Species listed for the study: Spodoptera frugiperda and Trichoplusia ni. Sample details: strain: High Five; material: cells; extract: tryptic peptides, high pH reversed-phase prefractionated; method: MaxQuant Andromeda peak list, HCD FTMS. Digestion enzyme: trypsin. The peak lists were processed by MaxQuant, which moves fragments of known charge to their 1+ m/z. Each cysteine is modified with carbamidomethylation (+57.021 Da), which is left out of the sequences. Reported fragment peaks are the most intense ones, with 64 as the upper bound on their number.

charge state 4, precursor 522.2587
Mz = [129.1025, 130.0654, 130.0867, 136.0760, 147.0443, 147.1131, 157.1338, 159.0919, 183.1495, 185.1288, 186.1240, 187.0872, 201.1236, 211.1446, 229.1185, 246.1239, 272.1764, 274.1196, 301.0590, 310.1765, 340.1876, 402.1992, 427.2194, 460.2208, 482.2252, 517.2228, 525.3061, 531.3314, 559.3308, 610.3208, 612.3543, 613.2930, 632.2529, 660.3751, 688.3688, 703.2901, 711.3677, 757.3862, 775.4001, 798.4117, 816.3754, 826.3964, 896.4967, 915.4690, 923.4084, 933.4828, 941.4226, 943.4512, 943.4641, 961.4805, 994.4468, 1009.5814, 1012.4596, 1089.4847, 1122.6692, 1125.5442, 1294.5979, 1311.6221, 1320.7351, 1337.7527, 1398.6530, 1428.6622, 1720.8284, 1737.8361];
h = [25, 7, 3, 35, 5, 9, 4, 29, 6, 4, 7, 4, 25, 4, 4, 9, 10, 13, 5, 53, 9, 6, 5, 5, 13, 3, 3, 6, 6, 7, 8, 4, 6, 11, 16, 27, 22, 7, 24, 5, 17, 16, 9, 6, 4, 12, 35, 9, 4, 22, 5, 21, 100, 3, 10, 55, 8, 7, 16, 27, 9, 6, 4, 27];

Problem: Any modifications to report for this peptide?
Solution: No, none to report.

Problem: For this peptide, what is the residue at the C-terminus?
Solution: Lysine (K).

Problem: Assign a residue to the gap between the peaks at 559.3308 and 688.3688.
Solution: The spacing comes out at 129.0380. That corresponds to glutamate (E), residue mass 129.0426.

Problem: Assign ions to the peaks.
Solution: 129.1025 = y1-H2O+, 130.0867 = y1-NH3+, 136.0760 = immonium Y, 147.1131 = y1+, 157.1338 = internal IA-CO, 159.0919 = immonium W, 183.1495 = internal PL-CO, 185.1288 = internal IA, 186.1240 = internal GK, 211.1446 = internal PL, 246.1239 = internal SW-CO, 274.1196 = internal SW, 310.1765 = y2+, 340.1876 = internal PLE, 402.1992 = internal DTKG, 427.2194 = internal PLES, 482.2252 = y4+, 531.3314 = a5+, 559.3308 = b5+, 610.3208 = y5+, 660.3751 = a6+, 688.3688 = b6+, 711.3677 = y6+, 757.3862 = b7-H2O+, 775.4001 = b7+, 826.3964 = y7+, 923.4084 = y8-H2O+, 933.4828 = a8+, 941.4226 = y8+, 943.4641 = b8-H2O+, 961.4805 = b8+, 994.4468 = y9-H2O+, 1012.4596 = y9+, 1125.5442 = y10+, 1294.5979 = y11-NH3+, 1311.6221 = y11+, 1398.6530 = y12+, 1737.8361 = y15+

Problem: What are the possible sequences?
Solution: YGKPLESWIADDTKGDYK, 99%